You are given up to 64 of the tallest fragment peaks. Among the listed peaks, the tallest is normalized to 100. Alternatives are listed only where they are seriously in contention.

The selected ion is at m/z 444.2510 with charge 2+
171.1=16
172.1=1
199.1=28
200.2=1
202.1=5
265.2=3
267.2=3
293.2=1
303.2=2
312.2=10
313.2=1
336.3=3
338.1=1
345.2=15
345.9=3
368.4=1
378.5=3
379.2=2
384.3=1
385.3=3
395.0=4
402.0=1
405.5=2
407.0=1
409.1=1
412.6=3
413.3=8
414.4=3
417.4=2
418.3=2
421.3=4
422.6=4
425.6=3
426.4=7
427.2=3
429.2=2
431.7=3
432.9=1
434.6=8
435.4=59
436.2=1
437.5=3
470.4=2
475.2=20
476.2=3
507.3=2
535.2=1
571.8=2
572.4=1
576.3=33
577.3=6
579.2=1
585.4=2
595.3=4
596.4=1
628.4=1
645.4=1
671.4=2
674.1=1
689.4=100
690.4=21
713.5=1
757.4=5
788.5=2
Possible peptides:
1) VVLTGDGAR - near certain
PTMs: none; Monoisotopic mass: 886.4872 Da; Matched intensity: 74%; Protein's organism: Clostridioides difficile
What each peak is: y7+ at 689.4, precursor-H2O++ at 435.4, y6+ at 576.3, b2+ at 199.1, y7+ M+1 at 690.4, y5+ at 475.2, a2+ at 171.1, y7++ at 345.2, b3+ at 312.2, b4+ at 413.3, y6+ M+1 at 577.3, y5+ M+1 at 476.2, b4+ M+1 at 414.4, y3+ at 303.2, b6+ at 585.4

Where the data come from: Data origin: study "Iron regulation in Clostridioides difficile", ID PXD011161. Biological source: Clostridioides difficile 050-P50-2011. The sample: material: cells (cytoplasmic proteome); genotype: wild type; treatment: high iron; dose: 15 µM iron; time: exponential growth phase; medium: Clostridium difficile minimal medium (CDMM). The enzyme used for digestion was trypsin. The spectra come from LTQ Orbitrap Elite, and fragmentation was by CID. Fragments were measured at unit resolution, so match them within 0.5 m/z.